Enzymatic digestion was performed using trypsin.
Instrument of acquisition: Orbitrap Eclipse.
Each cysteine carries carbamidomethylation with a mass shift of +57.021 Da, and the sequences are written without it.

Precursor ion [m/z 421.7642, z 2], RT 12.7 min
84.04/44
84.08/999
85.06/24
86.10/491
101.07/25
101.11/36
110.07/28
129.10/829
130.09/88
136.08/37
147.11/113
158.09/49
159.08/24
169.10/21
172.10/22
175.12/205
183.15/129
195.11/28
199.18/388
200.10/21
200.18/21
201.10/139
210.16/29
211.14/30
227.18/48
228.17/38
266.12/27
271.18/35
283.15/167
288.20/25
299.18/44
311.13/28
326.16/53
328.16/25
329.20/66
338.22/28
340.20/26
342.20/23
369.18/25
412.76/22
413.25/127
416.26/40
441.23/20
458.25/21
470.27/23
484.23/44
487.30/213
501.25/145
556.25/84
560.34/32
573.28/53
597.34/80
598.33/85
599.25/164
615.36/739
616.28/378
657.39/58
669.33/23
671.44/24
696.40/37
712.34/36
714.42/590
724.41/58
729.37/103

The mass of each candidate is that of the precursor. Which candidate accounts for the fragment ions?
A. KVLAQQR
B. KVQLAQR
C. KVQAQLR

KVQAQLR, candidate C. The number of matched b and y ions is 4 for A, 5 for B and 7 for C.

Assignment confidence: 0.99
Interpreted peaks: 175.12 -> y_1 +R; 288.20 -> y_2 +L; 416.26 -> y_3 +Q; 487.30 -> y_4 +A; 615.36 -> y_5 +Q; 714.42 -> y_6 +V; 228.17 -> b_2 +KV; 158.09 -> y_1-17; 271.18 -> y_2-17; 470.27 -> y_4-17; 598.33 -> y_5-17; 210.16 -> b_2-18; 211.14 -> b_2-17; 338.22 -> b_3-18; 101.11 -> a_1; 200.18 -> a_2; 412.76 -> parent-18(2+); 413.25 -> parent-17(2+); 328.16 -> internal QAQ; 84.04 -> Q-17 immonium; 84.08 -> K-17 immonium; 86.10 -> L/I immonium; 101.07 -> Q immonium